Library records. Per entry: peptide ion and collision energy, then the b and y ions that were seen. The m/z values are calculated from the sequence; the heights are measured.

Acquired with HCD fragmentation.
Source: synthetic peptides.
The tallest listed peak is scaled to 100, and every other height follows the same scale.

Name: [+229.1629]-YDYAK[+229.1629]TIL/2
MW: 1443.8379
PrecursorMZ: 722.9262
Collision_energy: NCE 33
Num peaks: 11
393.234 22 b1
508.260 73 b2
550.313 33 b5++
600.837 72 b6++
657.379 100 b7++
671.324 13 b3
703.492 11 y4
742.361 16 b4
774.529 12 y5
937.592 40 y6
1052.619 16 y7

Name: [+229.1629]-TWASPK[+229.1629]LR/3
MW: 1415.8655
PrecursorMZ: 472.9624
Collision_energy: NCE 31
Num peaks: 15
175.119 100 y1
288.203 5 y2
331.218 23 b1
371.760 14 y4++
415.276 8 y5++
450.795 14 y6++
517.297 22 b2
543.835 45 y7++
565.342 94 b6++
588.334 49 b3
621.884 82 b7++
675.366 28 b4
742.514 7 y4
829.546 10 y5
900.583 7 y6

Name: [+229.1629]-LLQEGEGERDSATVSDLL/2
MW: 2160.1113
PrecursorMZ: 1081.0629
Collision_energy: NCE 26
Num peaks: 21
343.254 12 b1
456.338 9 b2
584.397 6 b3
678.852 17 b10++
713.440 12 b4
722.367 2 b11++
757.886 3 b12++
770.461 2 b5
805.430 4 y8
808.410 6 b13++
857.944 20 b14++
899.504 10 b6
901.460 7 b15++
958.974 100 b16++
1015.516 33 b17++
1076.558 3 y10
1085.568 5 b8
1262.622 6 y12
1356.696 3 b10
1448.686 4 y14
1577.729 2 y15

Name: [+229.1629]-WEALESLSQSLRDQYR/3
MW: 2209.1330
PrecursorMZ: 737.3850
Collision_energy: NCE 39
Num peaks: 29
175.119 75 y1
338.182 11 y2
369.188 2 y5++
416.250 25 b1
425.730 4 y6++
466.241 100 y3
469.246 6 y7++
533.275 3 y8++
545.292 36 b2
576.791 5 y9++
581.268 18 y4
616.329 59 b3
633.333 4 y10++
676.849 27 y11++
729.413 41 b4
741.371 5 y12++
797.913 6 y13++
815.444 6 b12++
833.431 25 y14++
858.456 31 b5
872.957 31 b13++
897.953 17 y15++
936.986 6 b14++
937.485 9 y7
945.488 24 b6
1018.518 13 b15++
1058.572 4 b7
1145.604 3 b8
1152.576 1 y9

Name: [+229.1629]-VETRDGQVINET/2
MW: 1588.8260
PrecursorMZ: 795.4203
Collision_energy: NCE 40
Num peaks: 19
120.066 11 y1
249.108 3 y2
363.151 5 y3
444.243 17 b6++
476.235 1 y4
508.272 100 b7++
557.806 59 b8++
559.329 40 b3
614.348 27 b9++
671.370 46 b10++
715.430 4 b4
735.891 11 b11++
830.457 7 b5
887.478 12 b6
1015.537 21 b7
1031.512 6 y9
1114.605 13 b8
1227.689 4 b9
1341.732 3 b10

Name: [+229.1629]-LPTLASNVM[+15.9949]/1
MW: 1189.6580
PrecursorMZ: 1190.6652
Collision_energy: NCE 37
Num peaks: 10
166.053 3 y1
265.122 5 y2
343.254 100 b1
440.307 8 b2
541.355 38 b3
654.439 40 b4
725.476 34 b5
812.508 19 b6
926.551 24 b7
1025.619 5 b8

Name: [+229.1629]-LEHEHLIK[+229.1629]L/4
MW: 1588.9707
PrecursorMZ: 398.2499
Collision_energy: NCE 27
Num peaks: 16
132.102 5 y1
292.491 3 b5+++
305.182 2 b3++
330.185 2 b6+++
343.254 2 b1
369.703 4 b4++
438.232 100 b5++
472.297 4 b2
486.966 25 b8+++
489.360 62 y2
494.774 40 b6++
551.316 2 b7++
602.444 5 y3
609.356 3 b3
738.398 12 b4
875.457 1 b5

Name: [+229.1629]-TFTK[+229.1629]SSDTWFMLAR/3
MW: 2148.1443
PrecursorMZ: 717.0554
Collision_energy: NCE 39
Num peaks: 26
175.119 79 y1
246.156 11 y2
331.218 30 b1
359.240 10 y3
468.800 10 b4++
478.286 12 b2
490.281 13 y4
512.316 6 b5++
555.832 7 b6++
579.334 7 b3
613.345 100 b7++
637.349 15 y5
663.869 58 b8++
756.909 52 b9++
785.916 7 y11++
823.428 10 y6
830.443 43 b10++
836.440 10 y12++
895.963 16 b11++
909.974 17 y13++
924.476 49 y7
952.505 7 b12++
988.024 12 b13++
1039.503 6 y8
1126.535 4 y9
1213.567 8 y10

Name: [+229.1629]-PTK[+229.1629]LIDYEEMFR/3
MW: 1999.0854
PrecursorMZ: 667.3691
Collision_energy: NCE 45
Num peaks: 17
175.119 100 y1
322.187 11 y2
393.268 25 b3++
428.271 10 b2
449.810 22 b4++
453.228 28 y3
506.352 8 b5++
563.865 72 b6++
582.270 22 y4
645.397 12 b7++
709.918 14 b8++
711.313 5 y5
774.440 5 b9++
874.376 48 y6
989.403 8 y7
1102.487 5 y8
1215.571 4 y9

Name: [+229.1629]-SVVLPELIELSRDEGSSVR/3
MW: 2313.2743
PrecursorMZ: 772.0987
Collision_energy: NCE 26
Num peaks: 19
175.119 54 y1
416.271 10 b2
505.273 35 y5
515.339 13 b3
553.283 42 y10++
628.423 31 b4
634.315 66 y6
730.889 56 y13++
749.342 18 y7
783.477 20 b12++
840.990 100 b13++
843.936 27 y15++
854.518 40 b6
900.479 16 y16++
905.512 49 b14++
950.013 23 y17++
967.603 18 b7
1021.054 15 b17++
1070.589 39 b18++

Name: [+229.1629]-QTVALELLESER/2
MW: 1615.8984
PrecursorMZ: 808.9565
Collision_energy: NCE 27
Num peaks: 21
175.119 75 y1
304.162 7 y2
358.229 100 b1
391.194 73 y3
459.276 43 b2
520.236 12 y4
558.345 55 b3
629.382 33 b4
633.320 11 y5
742.466 29 b5
746.404 36 y6
871.509 47 b6
875.447 15 y7
984.593 25 b7
988.531 15 y8
1059.568 31 y9
1097.677 14 b8
1158.636 15 y10
1226.719 25 b9
1259.684 32 y11
1442.794 9 b11

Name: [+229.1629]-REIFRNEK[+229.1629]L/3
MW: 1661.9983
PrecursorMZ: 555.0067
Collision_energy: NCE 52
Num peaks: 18
132.102 34 y1
193.639 52 b1++
258.161 74 b2++
314.703 14 b3++
386.271 95 b1
388.237 9 b4++
444.777 15 y5++
466.287 26 b5++
489.360 100 y2
515.314 80 b2
523.309 12 b6++
587.830 16 b7++
618.402 23 y3
628.398 34 b3
639.374 9 y8++
732.445 59 y4
775.466 57 b4
1174.653 24 b7